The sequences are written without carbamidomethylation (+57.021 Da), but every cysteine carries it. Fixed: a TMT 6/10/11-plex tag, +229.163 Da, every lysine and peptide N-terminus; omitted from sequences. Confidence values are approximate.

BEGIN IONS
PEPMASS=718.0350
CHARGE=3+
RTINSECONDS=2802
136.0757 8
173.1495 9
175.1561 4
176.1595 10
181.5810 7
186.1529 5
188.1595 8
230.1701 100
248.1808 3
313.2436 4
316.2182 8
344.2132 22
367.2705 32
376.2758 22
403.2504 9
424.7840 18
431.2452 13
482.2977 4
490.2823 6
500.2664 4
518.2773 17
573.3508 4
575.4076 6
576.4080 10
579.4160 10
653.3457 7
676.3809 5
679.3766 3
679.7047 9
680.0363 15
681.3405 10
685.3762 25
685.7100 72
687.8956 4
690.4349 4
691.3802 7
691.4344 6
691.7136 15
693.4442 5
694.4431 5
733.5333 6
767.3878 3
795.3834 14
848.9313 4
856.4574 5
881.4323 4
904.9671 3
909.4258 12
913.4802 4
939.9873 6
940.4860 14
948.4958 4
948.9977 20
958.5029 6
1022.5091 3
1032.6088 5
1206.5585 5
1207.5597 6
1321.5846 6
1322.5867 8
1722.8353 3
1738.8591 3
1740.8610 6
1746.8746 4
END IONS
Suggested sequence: NSSYNNLS[+79.9663]DDKK (prob. 99%)
Modifications: phosphorylation on S8; Bonds covered: 11 of 11; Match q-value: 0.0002; Precursor neutral mass: 2151.083 Da; Order not shown by the fragments: none
Identified fragments: 376.2758 = y1 | 733.5333 = y2 | 367.2705 = y2^2+ | 424.7840 = y3^2+ | 482.2977 = y4^2+ | 344.2132 = b1 | 431.2452 = b2 | 518.2773 = b3 | 681.3405 = b4 | 795.3834 = b5 | 909.4258 = b6 | 1022.5091 = b7 | 1032.6088 = y5-H3PO4 | 573.3508 = y6-H3PO4^2+ | 500.2664 = b3-H2O | 1206.5585 = b9-H3PO4 | 1321.5846 = b10-H3PO4 | 316.2182 = a1 | 403.2504 = a2 | 490.2823 = a3 | 653.3457 = a4 | 767.3878 = a5 | 881.4323 = a6 | 685.3762 = precursor-H3PO4^3+ | 136.0757 = imm(Y) | 230.1701 = intact tag | 1207.5597 = b9-H3PO4 13C | 1322.5867 = b10-H3PO4 13C

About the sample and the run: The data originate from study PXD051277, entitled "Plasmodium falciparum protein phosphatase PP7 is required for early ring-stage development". The analysed material came from Plasmodium falciparum 3D7. The study examines the role of the calcium-dependent phosphatase PP7 in asexual blood-stage Plasmodium falciparum using a rapamycin-inducible DiCre gene disruption line. Schizonts from vehicle (DMSO) and rapamycin-treated PP7-HA:loxP parasites (five replicates each) were pooled into one TMT10plex set for phosphoproteomics, so each run mixes both conditions. The enzyme used for digestion was trypsin. For these measurements the instrument was Orbitrap Eclipse and fragmentation was done by HCD.